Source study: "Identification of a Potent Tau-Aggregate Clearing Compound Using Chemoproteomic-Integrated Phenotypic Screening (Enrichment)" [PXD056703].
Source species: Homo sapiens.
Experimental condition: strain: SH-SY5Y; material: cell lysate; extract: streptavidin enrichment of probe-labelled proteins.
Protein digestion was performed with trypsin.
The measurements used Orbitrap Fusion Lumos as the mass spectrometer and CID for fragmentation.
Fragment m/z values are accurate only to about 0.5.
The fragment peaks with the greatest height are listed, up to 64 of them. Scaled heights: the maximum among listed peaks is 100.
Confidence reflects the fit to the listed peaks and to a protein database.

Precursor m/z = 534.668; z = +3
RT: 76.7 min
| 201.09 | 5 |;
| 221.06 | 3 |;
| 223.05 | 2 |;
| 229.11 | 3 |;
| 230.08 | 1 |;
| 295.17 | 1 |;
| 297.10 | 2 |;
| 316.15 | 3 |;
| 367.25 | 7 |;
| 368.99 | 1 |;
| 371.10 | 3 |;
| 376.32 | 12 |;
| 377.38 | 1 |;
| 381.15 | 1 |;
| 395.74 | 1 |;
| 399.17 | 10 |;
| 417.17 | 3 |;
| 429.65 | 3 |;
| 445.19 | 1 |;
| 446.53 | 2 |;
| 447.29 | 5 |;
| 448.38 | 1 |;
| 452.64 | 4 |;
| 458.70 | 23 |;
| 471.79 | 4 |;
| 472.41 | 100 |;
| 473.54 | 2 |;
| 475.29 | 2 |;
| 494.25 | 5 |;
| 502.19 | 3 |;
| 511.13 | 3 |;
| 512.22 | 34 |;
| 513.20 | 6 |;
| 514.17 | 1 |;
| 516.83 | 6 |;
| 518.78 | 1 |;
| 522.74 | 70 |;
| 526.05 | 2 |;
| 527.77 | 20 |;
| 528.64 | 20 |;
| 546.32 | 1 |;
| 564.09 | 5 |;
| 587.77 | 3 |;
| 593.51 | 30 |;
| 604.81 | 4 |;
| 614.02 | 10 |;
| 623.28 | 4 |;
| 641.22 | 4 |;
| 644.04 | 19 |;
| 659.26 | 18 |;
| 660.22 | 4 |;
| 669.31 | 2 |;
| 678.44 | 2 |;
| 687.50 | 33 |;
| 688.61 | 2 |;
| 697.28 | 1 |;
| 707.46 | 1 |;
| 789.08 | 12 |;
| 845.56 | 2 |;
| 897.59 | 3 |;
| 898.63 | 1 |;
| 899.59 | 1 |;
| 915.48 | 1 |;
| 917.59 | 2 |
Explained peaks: 376.32 = y1 | 367.25 = y2^2 | 472.41 = y4^2 | 593.51 = y6^2 | 644.04 = y7^2 | 687.50 = y8^2 | 458.70 = y8^3 | 229.11 = b2 | 316.15 = b3 | 417.17 = b4 | 659.26 = b6 | 614.02 = b9^2 | 527.77 = y5-18^2 | 399.17 = b4-18 | 512.22 = b5-18 | 201.09 = a2 | 377.38 = y1 M+1 | 513.20 = b5-18 M+1 | 660.22 = b6 M+1
Proposed peptide: DLSTIEPLK[+229.1629]K[+229.1629] - low, 50%; DISTLEPLK[+229.1629]K[+229.1629] - low, 50%